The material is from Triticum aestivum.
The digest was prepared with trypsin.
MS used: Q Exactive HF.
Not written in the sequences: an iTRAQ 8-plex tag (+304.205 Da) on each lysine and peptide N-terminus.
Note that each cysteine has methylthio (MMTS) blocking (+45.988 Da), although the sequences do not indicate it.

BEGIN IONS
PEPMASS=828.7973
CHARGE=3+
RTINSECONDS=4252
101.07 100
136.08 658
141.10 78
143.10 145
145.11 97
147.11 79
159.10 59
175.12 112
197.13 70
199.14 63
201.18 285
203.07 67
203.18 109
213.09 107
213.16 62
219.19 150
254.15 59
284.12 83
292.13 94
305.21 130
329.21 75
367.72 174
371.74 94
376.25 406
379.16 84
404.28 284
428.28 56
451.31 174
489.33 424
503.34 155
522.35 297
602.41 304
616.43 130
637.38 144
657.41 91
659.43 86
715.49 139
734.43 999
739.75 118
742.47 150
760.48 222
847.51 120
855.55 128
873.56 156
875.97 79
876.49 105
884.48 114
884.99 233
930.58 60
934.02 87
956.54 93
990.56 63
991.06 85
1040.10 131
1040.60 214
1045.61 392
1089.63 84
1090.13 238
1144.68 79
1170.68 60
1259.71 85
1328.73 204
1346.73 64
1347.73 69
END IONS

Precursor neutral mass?
The calculation (m/z − 1.00728) × 3 returns 2483.370 Da.

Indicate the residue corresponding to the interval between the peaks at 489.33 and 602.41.
They sit 113.08 apart, and that matches leucine or isoleucine (L/I) (residue mass 113.08).

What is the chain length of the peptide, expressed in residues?
Peptide length = 18 residues.

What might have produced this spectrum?
AIIGTIGDVDSYQLPDAK (prob. 0.99)

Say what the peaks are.
101.07 -> Q immonium, 136.08 -> Y immonium, 203.07 -> internal DS, 213.09 -> internal PD, 284.12 -> internal PDA, 292.13 -> internal YQ, 305.21 -> cleaved tag, 367.72 -> y4^2, 376.25 -> b1, 379.16 -> internal SYQ, 451.31 -> y1, 489.33 -> b2, 522.35 -> y2, 602.41 -> b3, 637.38 -> y3, 659.43 -> b4, 734.43 -> y4, 742.47 -> b5-18, 760.48 -> b5, 847.51 -> y5, 855.55 -> b6-18, 873.56 -> b6, 930.58 -> b7, 1045.61 -> b8, 1144.68 -> b9, 1259.71 -> b10, 1328.73 -> b11-18, 1346.73 -> b11, 1347.73 -> b11 iso1